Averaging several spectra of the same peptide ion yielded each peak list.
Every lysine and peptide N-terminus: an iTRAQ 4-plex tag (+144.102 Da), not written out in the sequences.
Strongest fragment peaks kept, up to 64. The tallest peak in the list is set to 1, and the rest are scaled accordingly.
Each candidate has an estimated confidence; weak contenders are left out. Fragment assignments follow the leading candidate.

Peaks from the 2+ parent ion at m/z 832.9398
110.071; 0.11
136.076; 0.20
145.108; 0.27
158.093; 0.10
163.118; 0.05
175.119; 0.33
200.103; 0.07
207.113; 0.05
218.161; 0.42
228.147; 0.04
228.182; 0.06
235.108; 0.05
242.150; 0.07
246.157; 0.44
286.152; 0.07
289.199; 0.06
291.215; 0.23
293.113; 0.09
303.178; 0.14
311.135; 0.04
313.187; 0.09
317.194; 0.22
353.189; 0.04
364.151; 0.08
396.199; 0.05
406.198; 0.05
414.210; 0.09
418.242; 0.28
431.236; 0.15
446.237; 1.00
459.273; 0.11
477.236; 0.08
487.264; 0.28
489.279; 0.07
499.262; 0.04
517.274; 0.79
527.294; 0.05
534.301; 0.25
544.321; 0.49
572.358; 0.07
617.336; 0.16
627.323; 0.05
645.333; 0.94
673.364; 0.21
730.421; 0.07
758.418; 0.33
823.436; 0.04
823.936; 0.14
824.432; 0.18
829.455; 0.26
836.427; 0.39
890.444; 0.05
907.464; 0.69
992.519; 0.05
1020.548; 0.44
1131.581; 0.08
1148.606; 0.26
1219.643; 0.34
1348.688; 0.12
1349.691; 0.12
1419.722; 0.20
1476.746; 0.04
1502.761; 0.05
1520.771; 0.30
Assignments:
175.119: y1
303.178: y3
431.236: y4
544.321: y5
673.364: y6
836.427: y7
907.464: y8
1020.548: y9
1148.606: y10
1219.643: y11
1348.688: y12
246.157: b1
317.194: b2
446.237: b3
517.274: b4
645.333: b5
758.418: b6
829.455: b7
992.519: b8
1419.722: b12
158.093: y1-NH3
228.147: y2-H2O
286.152: y3-NH3
414.210: y4-NH3
527.294: y5-NH3
890.444: y8-NH3
1131.581: y10-NH3
499.262: b4-H2O
627.323: b5-H2O
218.161: a1
289.199: a2
418.242: a3
489.279: a4
617.336: a5
730.421: a6
823.936: p-H2O++
824.432: p-NH3++
200.103: int AQ
207.113: int AY-CO
235.108: int AY
242.150: int QL
293.113: int YE
313.187: int AQL
364.151: int AYE
406.198: int YEL
477.236: int LAYE
136.076: imm. Y
145.108: whole tag
1349.691: y12 13C
First choice: TAEAQLAYELQGAR - high
Calculated mass: 1663.8651 Da
Explained intensity: 86%
Stretches of unproven order: none

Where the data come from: The sample material stems from Plasmodium falciparum. How were the ions fragmented? By HCD.